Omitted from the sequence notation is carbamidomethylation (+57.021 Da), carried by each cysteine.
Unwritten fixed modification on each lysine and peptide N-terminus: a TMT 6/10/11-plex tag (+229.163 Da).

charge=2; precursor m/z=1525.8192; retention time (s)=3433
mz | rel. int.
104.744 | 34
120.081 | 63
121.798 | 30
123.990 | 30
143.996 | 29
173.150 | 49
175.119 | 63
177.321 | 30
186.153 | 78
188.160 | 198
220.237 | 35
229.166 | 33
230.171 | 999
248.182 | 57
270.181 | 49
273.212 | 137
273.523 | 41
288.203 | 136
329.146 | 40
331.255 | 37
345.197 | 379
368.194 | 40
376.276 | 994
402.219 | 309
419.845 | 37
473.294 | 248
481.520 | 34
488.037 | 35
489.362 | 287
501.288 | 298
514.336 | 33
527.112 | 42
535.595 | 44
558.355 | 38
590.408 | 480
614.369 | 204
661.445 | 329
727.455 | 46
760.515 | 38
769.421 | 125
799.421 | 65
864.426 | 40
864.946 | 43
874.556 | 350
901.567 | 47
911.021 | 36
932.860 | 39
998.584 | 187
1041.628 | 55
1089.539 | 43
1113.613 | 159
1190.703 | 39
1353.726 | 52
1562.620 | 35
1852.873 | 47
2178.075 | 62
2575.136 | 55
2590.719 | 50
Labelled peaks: whole tag (230.171); y1 (376.276); y3 (590.408); b1 (345.197); y6 (874.556); y4 (661.445); b2 (402.219); b3 (501.288); y2 (489.362); a3 (473.294); b4 (614.369); b7 (998.584); b8 (1113.613); b12^2 (799.421); F immonium (120.081); y22^2 (1353.726); GVL internal (270.181); b5 (727.455); b13^2 (864.946); VDN internal (329.146); y5 (760.515)
Shortlist:
1. DGVLLRDDENLQMSFVDNVATLK (99%)
Formula: C127[13C]8H222N32[15N]2O43S
Calculated monoisotopic mass: 3049.6160 Da
Error: +2.6 ppm
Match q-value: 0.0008
Precursor neutral mass: 3049.624 Da

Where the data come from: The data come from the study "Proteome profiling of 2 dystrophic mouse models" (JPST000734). Sampled organism(s): Mus musculus. Conditions of this sample: strain: C57BL/6 background; material: tibialis anterior muscle; health: mixed: healthy and Duchenne muscular dystrophy models; multiplexed genotypes: wild type, mdx, mdx52 (3 mice each); fraction: IEF fraction 14. The proteins were cleaved with trypsin. Instrument used: Q Exactive. Fragmentation used: HCD.